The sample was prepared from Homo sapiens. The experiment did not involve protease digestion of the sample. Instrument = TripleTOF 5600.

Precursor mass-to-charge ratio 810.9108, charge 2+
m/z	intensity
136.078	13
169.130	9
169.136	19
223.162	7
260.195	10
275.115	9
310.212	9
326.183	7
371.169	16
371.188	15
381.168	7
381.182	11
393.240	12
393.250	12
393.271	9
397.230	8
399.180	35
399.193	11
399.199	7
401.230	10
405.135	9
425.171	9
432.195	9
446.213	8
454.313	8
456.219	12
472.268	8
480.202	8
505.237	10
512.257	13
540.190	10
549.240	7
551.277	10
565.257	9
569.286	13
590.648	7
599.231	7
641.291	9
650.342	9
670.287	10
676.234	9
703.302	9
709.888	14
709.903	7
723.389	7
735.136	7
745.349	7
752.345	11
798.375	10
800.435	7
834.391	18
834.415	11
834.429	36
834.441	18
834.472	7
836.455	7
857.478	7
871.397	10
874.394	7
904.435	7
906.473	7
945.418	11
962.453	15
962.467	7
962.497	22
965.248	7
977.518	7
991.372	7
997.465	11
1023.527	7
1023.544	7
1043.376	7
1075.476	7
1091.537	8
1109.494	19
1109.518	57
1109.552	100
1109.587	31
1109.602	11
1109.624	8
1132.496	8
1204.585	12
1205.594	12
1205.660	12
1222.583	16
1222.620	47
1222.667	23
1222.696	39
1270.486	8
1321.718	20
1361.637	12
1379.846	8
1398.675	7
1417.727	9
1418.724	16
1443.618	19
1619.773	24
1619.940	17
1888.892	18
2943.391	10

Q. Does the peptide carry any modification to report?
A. No.

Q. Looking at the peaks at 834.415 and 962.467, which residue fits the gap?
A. For a gap of 128.052, the match is glutamine (Q), with residue mass 128.059.

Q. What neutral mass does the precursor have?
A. It comes to 1619.807 Da, via (m/z − 1.00728) × 2.

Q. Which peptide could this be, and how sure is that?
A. SDPVIFQTQSEELK (secure, 99%)

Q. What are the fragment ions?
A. 260.195 is y2, 834.415 is y7, 962.467 is y8, 1109.552 is y9, 1222.620 is y10, 1321.718 is y11, 709.888 is y12++, 399.193 is b4, 1361.637 is b12, 1091.537 is y9-H2O, 1205.594 is y10-NH3, 381.182 is b4-H2O

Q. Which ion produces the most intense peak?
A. The peak at m/z 1109.552 is assigned to y9, which represents the last 9 residues (FQTQSEELK), charge 1+.

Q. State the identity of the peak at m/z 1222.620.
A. The peak at m/z 1222.620 is assigned to y10, which represents the last 10 residues (IFQTQSEELK), charge 1+.

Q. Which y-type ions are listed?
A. y2, y7, y8, y9, y10, y11 and y12.